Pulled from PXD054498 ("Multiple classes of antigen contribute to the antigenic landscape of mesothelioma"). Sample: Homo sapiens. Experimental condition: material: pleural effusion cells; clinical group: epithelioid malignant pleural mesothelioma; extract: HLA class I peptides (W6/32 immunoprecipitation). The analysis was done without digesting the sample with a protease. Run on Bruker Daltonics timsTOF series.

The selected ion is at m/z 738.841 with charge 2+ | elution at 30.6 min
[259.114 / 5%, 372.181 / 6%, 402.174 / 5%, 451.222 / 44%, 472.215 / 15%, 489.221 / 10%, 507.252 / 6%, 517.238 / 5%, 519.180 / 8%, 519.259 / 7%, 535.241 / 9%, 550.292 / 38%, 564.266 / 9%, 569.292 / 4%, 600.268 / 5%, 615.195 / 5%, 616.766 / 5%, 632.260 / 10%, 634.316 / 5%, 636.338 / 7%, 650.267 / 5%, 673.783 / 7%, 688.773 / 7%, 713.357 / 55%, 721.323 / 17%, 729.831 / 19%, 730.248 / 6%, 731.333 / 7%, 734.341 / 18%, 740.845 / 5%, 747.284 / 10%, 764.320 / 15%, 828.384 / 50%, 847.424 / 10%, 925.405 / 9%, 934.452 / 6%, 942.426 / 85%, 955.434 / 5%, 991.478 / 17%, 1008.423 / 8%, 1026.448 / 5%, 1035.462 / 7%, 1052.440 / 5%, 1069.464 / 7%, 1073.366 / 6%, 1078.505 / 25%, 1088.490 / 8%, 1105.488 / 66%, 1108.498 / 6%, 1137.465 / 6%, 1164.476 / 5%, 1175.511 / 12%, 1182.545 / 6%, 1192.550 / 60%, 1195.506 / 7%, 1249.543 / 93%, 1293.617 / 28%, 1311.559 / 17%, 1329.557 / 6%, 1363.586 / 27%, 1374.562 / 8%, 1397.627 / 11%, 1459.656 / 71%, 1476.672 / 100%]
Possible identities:
1. LNGSYNDYVREF: near certain, 99%
Molecular formula: C66H93N17O22; Explained intensity: 59%; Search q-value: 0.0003; Source protein: YTH domain-containing protein 1 (YTHDC1, Q96MU7); Protein positions: 585-596; Observed mass: 1475.667 Da; Order not fixed by the main ion series: G3-S4, E11-F12
Labelled peaks:
[259.114 / 5% unknown, 372.181 / 6% b4, 402.174 / 5% unknown, 451.222 / 44% y3, 472.215 / 15% unknown, 489.221 / 10% unknown, 507.252 / 6% a5, 517.238 / 5% b5-H2O, 519.180 / 8% unknown, 519.259 / 7% unknown, 535.241 / 9% b5, 550.292 / 38% y4, 564.266 / 9% unknown, 569.292 / 4% unknown, 600.268 / 5% unknown, 615.195 / 5% unknown, 616.766 / 5% y10-NH3²⁺, 632.260 / 10% b6-NH3, 634.316 / 5% unknown, 636.338 / 7% unknown, 650.267 / 5% unknown, 673.783 / 7% y11-NH3²⁺, 688.773 / 7% unknown, 713.357 / 55% y5, 721.323 / 17% unknown, 729.831 / 19% prec-H2O²⁺, 730.248 / 6% unknown, 731.333 / 7% unknown, 734.341 / 18% unknown, 740.845 / 5% unknown, 747.284 / 10% b7-NH3, 764.320 / 15% b7, 828.384 / 50% y6, 847.424 / 10% unknown, 925.405 / 9% y7-NH3, 934.452 / 6% unknown, 942.426 / 85% y7, 955.434 / 5% unknown, 991.478 / 17% unknown, 1008.423 / 8% b9-H2O, 1026.448 / 5% b9, 1035.462 / 7% unknown, 1052.440 / 5% unknown, 1069.464 / 7% unknown, 1073.366 / 6% unknown, 1078.505 / 25% unknown, 1088.490 / 8% unknown, 1105.488 / 66% y8, 1108.498 / 6% unknown, 1137.465 / 6% unknown, 1164.476 / 5% unknown, 1175.511 / 12% y9-NH3, 1182.545 / 6% b10, 1192.550 / 60% unknown, 1195.506 / 7% unknown, 1249.543 / 93% y10, 1293.617 / 28% unknown, 1311.559 / 17% unknown, 1329.557 / 6% unknown, 1363.586 / 27% y11, 1374.562 / 8% unknown, 1397.627 / 11% unknown, 1459.656 / 71% unknown, 1476.672 / 100% prec]